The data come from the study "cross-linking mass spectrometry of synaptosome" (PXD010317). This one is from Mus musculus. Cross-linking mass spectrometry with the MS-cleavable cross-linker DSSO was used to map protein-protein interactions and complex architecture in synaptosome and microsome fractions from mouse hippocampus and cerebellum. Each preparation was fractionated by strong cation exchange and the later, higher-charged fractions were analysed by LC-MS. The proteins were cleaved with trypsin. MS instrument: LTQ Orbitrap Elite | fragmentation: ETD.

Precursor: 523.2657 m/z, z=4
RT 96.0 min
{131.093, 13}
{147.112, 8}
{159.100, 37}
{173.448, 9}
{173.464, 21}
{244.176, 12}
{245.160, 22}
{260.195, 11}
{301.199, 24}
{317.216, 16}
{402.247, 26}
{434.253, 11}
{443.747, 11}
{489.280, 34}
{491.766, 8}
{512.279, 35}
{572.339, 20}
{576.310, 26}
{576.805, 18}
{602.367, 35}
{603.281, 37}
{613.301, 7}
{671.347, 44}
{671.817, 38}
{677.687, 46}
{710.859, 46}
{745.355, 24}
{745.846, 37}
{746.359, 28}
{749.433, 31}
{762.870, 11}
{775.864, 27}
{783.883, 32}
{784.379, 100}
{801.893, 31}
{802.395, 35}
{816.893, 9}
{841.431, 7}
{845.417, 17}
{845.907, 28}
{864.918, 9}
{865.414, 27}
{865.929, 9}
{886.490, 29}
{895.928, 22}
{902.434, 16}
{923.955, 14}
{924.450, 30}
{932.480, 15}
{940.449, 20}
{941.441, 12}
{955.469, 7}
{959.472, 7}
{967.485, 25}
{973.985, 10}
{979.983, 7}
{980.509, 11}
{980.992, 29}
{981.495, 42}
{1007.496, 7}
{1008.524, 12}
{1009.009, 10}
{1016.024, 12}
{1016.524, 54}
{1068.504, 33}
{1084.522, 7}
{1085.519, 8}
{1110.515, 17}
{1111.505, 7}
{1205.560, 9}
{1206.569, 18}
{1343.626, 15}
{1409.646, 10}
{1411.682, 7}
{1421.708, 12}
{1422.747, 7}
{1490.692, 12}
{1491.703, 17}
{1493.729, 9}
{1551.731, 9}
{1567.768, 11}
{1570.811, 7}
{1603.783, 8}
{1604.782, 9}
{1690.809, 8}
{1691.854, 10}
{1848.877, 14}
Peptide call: QVFPLFHHQDPGDPGTGIK (99%)
Modifications: none; Chemical formula: C96H140N26O27; Explained intensity: 53%; Neutral mass: 2089.034 Da; Order taken from the database: Q1-V2, F3-P4, D10-G12, D13-P14
Peaks accounted for:
131.093 z1+
147.112 y1+
244.176 z2+
245.160 c2+
260.195 y2+
301.199 z3+
317.216 y3+
402.247 z4+
443.747 c7++
489.280 c4+
512.279 c8++
572.339 y6+
576.310 c9++
602.367 c5+
603.281 z12++
671.347 z7+
671.817 z13++
710.859 c12++
745.355 z14++
749.433 c6+
801.893 z15++
802.395 z15++ 13C
816.893 c14++
845.417 c15++
886.490 c7+
895.928 c16++
923.955 z17++
924.450 c17++
940.449 z10+
980.992 c18++
981.495 c18++ 13C
1068.504 z11+
1084.522 y11+
1085.519 y11+ 13C
1205.560 z12+
1206.569 z12+H+
1343.626 z13+H+
1490.692 z14+H+
1491.703 z14+H+ 13C
1603.783 z15+H+
1604.782 z15+H+ 13C